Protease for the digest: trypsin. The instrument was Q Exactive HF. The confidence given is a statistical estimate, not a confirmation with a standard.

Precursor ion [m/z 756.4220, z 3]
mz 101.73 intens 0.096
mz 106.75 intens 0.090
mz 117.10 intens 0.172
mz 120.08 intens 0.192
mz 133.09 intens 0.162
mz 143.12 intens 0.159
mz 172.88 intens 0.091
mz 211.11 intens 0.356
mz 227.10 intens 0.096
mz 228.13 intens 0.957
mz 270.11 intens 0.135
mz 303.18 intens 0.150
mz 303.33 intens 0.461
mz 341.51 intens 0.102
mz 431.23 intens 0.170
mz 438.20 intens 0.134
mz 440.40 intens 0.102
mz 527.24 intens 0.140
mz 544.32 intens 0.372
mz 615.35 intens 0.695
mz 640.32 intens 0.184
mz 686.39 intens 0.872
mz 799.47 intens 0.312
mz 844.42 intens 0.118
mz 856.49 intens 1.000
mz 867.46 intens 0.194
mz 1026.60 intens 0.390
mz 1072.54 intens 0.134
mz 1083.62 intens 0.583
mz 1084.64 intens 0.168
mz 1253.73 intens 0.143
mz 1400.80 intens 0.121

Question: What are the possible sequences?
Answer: VQPGDSVAIFGLGGIGLAAIQGAR
Posterior probability: 99%

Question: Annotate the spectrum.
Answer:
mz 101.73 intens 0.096 none
mz 106.75 intens 0.090 none
mz 117.10 intens 0.172 none
mz 120.08 intens 0.192 imm. F
mz 133.09 intens 0.162 none
mz 143.12 intens 0.159 none
mz 172.88 intens 0.091 none
mz 211.11 intens 0.356 b2-NH3
mz 227.10 intens 0.096 none
mz 228.13 intens 0.957 b2
mz 270.11 intens 0.135 internal PGD
mz 303.18 intens 0.150 y3
mz 303.33 intens 0.461 none
mz 341.51 intens 0.102 none
mz 431.23 intens 0.170 y4
mz 438.20 intens 0.134 none
mz 440.40 intens 0.102 none
mz 527.24 intens 0.140 internal PGDSVA
mz 544.32 intens 0.372 y5
mz 615.35 intens 0.695 y6
mz 640.32 intens 0.184 none
mz 686.39 intens 0.872 y7
mz 799.47 intens 0.312 y8
mz 844.42 intens 0.118 none
mz 856.49 intens 1.000 y9
mz 867.46 intens 0.194 b9
mz 1026.60 intens 0.390 y11
mz 1072.54 intens 0.134 none
mz 1083.62 intens 0.583 y12
mz 1084.64 intens 0.168 none
mz 1253.73 intens 0.143 y14
mz 1400.80 intens 0.121 y15

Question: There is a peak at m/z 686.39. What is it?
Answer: You are looking at y7 at m/z 686.39, which corresponds to the last 7 residues (AAIQGAR), charge 1+.

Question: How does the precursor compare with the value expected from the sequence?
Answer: Calculated m/z: 756.4217; error: +0.4 ppm.

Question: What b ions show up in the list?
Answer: b2 and b9.